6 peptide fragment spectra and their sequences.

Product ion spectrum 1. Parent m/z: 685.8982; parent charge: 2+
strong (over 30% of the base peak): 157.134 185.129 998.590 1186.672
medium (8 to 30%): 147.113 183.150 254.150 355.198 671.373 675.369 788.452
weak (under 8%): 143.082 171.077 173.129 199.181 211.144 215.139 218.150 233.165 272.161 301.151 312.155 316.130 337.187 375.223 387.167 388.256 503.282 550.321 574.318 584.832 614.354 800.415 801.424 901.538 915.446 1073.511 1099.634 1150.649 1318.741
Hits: {"AISTPIITAQLDK": "99%"}
Modifications: none
Molecular formula: C61H107N15O20
Backbone bonds with an ion: 10 of 12
Fragment assignments:
m/z 147.113: y_1
m/z 157.134: a_2
m/z 183.150: internal PI-CO
m/z 185.129: b_2
m/z 211.144: internal PI
m/z 215.139: internal IT
m/z 254.150: b_3-H2O
m/z 272.161: b_3
m/z 301.151: internal TAQ
m/z 355.198: b_4-H2O
m/z 375.223: y_3
m/z 503.282: y_4
m/z 550.321: y_10++
m/z 574.318: y_5
m/z 584.832: y_11-H2O++
m/z 675.369: y_6
m/z 788.452: y_7
m/z 901.538: y_8
m/z 998.590: y_9
m/z 1099.634: y_10
m/z 1186.672: y_11

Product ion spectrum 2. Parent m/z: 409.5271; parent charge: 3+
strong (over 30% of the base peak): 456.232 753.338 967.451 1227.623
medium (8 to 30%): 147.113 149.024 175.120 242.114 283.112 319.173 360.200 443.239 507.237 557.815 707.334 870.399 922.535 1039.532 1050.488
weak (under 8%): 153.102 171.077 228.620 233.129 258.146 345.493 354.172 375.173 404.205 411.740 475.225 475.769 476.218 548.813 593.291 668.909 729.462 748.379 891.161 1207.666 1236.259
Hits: {"ASTPYNHHGSR": "99%"}
Modifications: none
Molecular formula: C51H75N19O17
Backbone bonds with an ion: 7 of 10
Fragment assignments:
m/z 175.120: y_1
m/z 228.620: y_4++
m/z 242.114: b_3-H2O
m/z 319.173: y_3
m/z 354.172: y_6++
m/z 456.232: y_4
m/z 475.225: y_8-H2O++
m/z 476.218: internal TPYN
m/z 593.291: y_5
m/z 707.334: y_6
m/z 753.338: b_7-H2O
m/z 870.399: y_7
m/z 967.451: y_8
m/z 1050.488: y_9-H2O

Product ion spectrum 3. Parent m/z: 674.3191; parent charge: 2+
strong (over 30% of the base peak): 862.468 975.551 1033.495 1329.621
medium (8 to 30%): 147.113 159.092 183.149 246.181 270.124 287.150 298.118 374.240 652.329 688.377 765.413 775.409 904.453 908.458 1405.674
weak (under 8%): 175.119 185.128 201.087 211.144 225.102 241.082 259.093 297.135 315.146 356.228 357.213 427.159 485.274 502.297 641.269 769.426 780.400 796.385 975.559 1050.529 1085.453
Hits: {"QWEESWQQVK": "99%"}
Modifications: none
Molecular formula: C61H86N16O19
Backbone bonds with an ion: 8 of 9
Fragment assignments:
m/z 147.113: y_1
m/z 159.092: imm. W
m/z 246.181: y_2
m/z 287.150: a_2
m/z 297.135: b_2-H2O
m/z 298.118: b_2-NH3
m/z 315.146: b_2
m/z 356.228: y_3-H2O
m/z 357.213: y_3-NH3
m/z 374.240: y_3
m/z 427.159: b_3-NH3
m/z 485.274: y_4-NH3
m/z 502.297: y_4
m/z 688.377: y_5
m/z 775.409: y_6
m/z 904.453: y_7
m/z 1033.495: y_8

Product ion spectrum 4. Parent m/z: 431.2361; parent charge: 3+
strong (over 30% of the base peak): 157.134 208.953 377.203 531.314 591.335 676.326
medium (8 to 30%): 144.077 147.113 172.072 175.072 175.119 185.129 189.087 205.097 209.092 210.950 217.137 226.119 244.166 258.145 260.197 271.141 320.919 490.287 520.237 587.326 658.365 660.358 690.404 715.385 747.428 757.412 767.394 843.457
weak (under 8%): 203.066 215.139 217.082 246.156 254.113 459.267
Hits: {"TDYDKSPLKPK": "90%"}
Modifications: none
Molecular formula: C58H94N14O19
Backbone bonds with an ion: 3 of 10
Fragment assignments:
m/z 147.113: y_1
m/z 189.087: a_2
m/z 217.082: b_2
m/z 244.166: y_2

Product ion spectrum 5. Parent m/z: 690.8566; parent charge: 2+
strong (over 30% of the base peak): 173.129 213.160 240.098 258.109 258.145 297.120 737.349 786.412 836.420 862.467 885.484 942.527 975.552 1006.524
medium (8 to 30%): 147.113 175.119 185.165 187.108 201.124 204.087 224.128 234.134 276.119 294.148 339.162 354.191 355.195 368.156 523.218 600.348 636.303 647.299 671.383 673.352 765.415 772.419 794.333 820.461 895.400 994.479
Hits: {"SSTVGLVTLNDM(ox)K": "99%"}
Modifications: oxidation on M12
Molecular formula: C57H101N15O22S
Backbone bonds with an ion: 8 of 12
Fragment assignments:
m/z 147.113: y_1
m/z 258.109: b_3-H2O
m/z 258.145: internal TVG
m/z 276.119: b_3
m/z 294.148: y_2
m/z 523.218: y_4
m/z 636.303: y_5
m/z 673.352: y_6-CH4SO
m/z 737.349: y_6
m/z 772.419: y_7-CH4SO
m/z 836.420: y_7
m/z 942.527: y_9-CH4SO
m/z 1006.524: y_9

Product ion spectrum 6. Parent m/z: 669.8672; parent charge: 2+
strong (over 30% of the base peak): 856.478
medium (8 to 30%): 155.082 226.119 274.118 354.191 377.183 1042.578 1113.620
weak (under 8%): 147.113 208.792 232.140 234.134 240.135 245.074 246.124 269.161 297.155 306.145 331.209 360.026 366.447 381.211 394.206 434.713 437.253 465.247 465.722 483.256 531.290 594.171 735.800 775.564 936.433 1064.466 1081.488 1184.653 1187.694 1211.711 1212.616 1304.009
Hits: {"GPAASVPLQEELK": "90%"}
Modifications: none
Molecular formula: C59H99N15O20
Backbone bonds with an ion: 5 of 12
Fragment assignments:
m/z 147.113: y_1
m/z 155.082: b_2
m/z 226.119: b_3
m/z 240.135: internal PAA
m/z 269.161: a_4
m/z 297.155: b_4
m/z 465.247: b_6-H2O
m/z 483.256: b_6
m/z 856.478: y_7
m/z 1042.578: y_9
m/z 1113.620: y_10
m/z 1184.653: y_11

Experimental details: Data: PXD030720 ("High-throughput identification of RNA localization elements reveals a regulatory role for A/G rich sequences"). Species: Mus musculus. The peptides result from digestion with trypsin. The spectra were recorded on Q Exactive HF. These are deconvoluted peaks, so an ion of higher charge, the precursor included, can appear at its 1+ m/z.